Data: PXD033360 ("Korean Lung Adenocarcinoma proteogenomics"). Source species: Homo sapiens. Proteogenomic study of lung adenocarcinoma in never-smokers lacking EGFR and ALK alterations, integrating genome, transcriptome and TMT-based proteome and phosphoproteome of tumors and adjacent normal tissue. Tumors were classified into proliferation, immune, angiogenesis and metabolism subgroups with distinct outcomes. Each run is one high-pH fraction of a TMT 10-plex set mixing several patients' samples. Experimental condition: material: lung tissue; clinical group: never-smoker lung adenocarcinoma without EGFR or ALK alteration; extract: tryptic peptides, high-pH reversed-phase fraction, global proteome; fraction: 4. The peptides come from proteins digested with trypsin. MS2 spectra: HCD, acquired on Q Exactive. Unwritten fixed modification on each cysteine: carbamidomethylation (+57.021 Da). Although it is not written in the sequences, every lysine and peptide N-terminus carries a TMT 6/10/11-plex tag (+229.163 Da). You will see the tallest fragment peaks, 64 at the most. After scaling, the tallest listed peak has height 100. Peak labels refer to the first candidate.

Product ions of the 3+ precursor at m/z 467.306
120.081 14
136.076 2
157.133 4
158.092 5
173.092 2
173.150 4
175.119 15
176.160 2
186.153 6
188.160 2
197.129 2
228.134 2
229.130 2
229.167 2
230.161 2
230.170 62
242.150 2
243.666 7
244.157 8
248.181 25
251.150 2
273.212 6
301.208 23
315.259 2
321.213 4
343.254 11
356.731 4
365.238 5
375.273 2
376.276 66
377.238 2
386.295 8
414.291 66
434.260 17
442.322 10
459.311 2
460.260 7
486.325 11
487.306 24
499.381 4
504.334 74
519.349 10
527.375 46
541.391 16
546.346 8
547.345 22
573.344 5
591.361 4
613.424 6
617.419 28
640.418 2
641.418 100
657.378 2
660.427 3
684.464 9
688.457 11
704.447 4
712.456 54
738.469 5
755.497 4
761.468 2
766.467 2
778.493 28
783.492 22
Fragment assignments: 228.134 [IN internal] | 230.170 [whole tag] | 242.150 [IQ internal] | 244.157 [y2-NH3^2] | 273.212 [a1] | 301.208 [b1] | 376.276 [y1] | 386.295 [a2] | 414.291 [b2] | 486.325 [y2-H2O] | 487.306 [y2-NH3] | 499.381 [a3] | 504.334 [y2] | 527.375 [b3] | 613.424 [a4] | 617.419 [y3] | 641.418 [b4] | 684.464 [a5] | 688.457 [y4] | 712.456 [b5] | 755.497 [a6] | 766.467 [b6-NH3] | 783.492 [b6]
Proposed peptide: ALINAAIQK
How sure: 99%
Modifications: only the fixed ones; Formula: C58[13C]8H116N14[15N]2O16; Backbone bonds with an ion: 8 of 8; Protein: Ras GTPase-activating-like protein IQGAP1 (IQGAP1, P46940)